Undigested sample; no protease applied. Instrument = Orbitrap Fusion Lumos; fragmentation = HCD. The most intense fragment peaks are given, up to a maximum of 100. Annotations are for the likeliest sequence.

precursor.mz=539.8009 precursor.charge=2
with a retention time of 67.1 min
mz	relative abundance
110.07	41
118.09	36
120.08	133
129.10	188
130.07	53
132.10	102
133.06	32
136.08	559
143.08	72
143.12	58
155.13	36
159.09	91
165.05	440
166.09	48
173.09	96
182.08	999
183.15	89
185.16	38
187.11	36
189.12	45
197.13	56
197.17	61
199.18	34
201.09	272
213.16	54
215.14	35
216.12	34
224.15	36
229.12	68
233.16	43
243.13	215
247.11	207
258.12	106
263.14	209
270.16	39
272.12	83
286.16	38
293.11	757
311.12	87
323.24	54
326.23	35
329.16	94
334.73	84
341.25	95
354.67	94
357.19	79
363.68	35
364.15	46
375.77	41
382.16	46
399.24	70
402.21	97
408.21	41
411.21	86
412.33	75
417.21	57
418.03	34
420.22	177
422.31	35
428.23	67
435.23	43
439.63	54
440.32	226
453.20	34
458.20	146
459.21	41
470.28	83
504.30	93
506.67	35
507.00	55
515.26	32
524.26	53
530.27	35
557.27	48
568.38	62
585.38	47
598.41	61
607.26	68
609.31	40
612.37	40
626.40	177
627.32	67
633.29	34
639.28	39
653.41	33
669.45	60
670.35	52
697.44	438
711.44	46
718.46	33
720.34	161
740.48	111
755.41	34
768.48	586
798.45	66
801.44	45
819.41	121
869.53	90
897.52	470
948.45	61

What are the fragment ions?
y1 (182.08), y2-H2O (293.11), b7 (768.48), immonium Y (136.08), b8 (897.52), b6 (697.44), internal AE (201.09), b4 (440.32), b5 (626.40), internal WAAE (458.20), a7 (740.48), internal WA (258.12), internal AE-CO (173.09), b3 (341.25), internal WAA (329.16), immonium W (159.09), a8 (869.53), y2 (311.12), internal AAE (272.12), internal LVWA (470.28), internal VWA (357.19), a4 (412.33), internal AA (143.08), internal LVW (399.24), internal VWAA (428.23), a6 (669.45), internal VL (213.16), b3-H2O (323.24), y3-H2O (364.15), y3 (382.16), y5 (639.28), internal VW (286.16), internal VL-CO (185.16), b4-H2O (422.31), y4 (453.20)

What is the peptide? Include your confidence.
  KVLVWAAEY | 0.99

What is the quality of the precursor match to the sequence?
Calc. m/z 539.8002, error +1.3 ppm.

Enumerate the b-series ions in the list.
b3, b4, b5, b6, b7 and b8.